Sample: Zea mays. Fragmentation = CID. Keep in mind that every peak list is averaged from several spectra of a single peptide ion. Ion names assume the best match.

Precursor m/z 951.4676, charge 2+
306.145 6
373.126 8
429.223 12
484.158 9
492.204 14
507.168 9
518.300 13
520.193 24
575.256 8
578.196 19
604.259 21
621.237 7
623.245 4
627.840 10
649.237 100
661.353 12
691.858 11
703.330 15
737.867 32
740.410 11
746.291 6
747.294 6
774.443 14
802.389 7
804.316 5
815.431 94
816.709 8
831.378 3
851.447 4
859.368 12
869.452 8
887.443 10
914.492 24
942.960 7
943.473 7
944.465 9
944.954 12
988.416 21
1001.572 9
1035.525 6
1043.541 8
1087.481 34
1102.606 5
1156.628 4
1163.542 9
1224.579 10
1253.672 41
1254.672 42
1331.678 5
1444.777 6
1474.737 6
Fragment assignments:
y4 518.300
y7 +PAE 815.431
y8 +V 914.492
y9 +E 1043.541
y10 +L 1156.628
y11 +P 1253.672
y12²⁺ +E 691.858
b4 373.126
b5 +F 520.193
b6 +E 649.237
b7 +P 746.291
b8 +L 859.368
b9 +E 988.416
b10 +V 1087.481
a5 492.204
a6 621.237
a8 831.378
precursor-NH3²⁺ 942.960
DDFE internal 507.168
precursor-NH3²⁺ 13C 943.473
y11 13C 1254.672
Top hit: AADDFEPLEVPAEFPVR (99%)
Elemental formula: C87H128N20O28 | Backbone bonds with an ion: 8 of 16 | Residues whose order the peaks leave open: A1-D4, P11-E13, F14-R17